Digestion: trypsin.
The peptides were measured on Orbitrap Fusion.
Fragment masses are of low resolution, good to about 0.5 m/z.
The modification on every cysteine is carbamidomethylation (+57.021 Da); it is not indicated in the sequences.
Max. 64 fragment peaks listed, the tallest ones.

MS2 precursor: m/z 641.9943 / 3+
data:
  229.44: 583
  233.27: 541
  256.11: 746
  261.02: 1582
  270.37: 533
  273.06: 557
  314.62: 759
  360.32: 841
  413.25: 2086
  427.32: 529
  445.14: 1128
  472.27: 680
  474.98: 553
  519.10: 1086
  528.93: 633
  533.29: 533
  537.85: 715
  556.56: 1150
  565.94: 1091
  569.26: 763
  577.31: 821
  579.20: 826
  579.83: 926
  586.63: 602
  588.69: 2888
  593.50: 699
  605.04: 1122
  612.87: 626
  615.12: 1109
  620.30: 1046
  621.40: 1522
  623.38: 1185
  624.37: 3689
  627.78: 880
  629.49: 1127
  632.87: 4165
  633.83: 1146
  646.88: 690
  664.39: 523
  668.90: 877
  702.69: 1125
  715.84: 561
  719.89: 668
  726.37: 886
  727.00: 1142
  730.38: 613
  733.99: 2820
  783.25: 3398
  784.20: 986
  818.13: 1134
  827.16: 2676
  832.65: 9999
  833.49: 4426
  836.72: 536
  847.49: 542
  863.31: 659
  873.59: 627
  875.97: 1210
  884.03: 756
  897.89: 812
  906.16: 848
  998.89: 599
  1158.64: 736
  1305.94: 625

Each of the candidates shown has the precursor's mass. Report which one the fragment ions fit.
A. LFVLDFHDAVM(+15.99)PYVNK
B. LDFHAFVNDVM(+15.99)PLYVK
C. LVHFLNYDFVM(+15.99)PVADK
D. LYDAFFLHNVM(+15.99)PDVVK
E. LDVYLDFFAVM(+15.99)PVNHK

A, namely LFVLDFHDAVM(+15.99)PYVNK.

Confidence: very high, 98%
Ion assignments:
261.02 y2 or b2
360.32 y3 or b3
579.20 b10²⁺
620.30 y5
668.90 y11²⁺
726.37 y12²⁺
783.25 y13²⁺ or b13²⁺
832.65 y14²⁺ or b14²⁺
906.16 y15²⁺